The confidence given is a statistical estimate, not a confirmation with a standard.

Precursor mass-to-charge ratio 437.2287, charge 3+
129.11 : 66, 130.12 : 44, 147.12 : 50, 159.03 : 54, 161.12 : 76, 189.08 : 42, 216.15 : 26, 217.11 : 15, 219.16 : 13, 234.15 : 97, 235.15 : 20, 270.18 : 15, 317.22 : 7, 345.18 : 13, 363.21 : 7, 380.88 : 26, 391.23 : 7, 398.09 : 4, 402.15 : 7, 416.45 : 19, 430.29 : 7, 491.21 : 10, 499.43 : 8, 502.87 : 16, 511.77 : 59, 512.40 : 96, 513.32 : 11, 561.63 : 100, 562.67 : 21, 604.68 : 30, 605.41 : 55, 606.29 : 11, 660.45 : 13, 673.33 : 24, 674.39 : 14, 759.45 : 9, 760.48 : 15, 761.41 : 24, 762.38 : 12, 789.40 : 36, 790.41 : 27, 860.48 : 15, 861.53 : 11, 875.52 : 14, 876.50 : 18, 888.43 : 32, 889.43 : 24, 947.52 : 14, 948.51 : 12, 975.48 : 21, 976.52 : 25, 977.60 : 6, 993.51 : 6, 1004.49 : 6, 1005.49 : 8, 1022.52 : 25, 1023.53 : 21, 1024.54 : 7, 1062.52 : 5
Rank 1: TSVFDRLGAESK, firm
Modifications: none; Monoisotopic mass: 1308.6674 Da; Error: -2.4 ppm; Backbone bonds with an ion: 10 of 11; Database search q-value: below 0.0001; Order not shown by the fragments: R6-L7
Matched peaks: y1-H2O at 129.11, y1 at 147.12, a2 at 161.12, b2 at 189.08, y2-H2O at 216.15, y2 at 234.15, b3-H2O at 270.18, y3 at 363.21, y7++ at 380.88, y5 at 491.21, y9-H2O++ at 502.87, y9++ at 511.77, y10++ at 561.63, y11++ at 604.68, y7 at 760.48, y8 at 875.52, b8 at 876.50, b9 at 947.52, y9-H2O at 1004.49, y9-NH3 at 1005.49, y9 at 1022.52

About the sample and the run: Organism: Mus musculus. The sample: strain: TX1072 female embryonic stem cell line or derived clone; material: embryonic stem cell nuclear extract; extract: anti-FLAG immunoprecipitation, on-bead digest. Cleaved with trypsin. Instrument: Orbitrap Fusion (fragmentation by HCD). Fragment masses are of low resolution, good to about 0.5 m/z.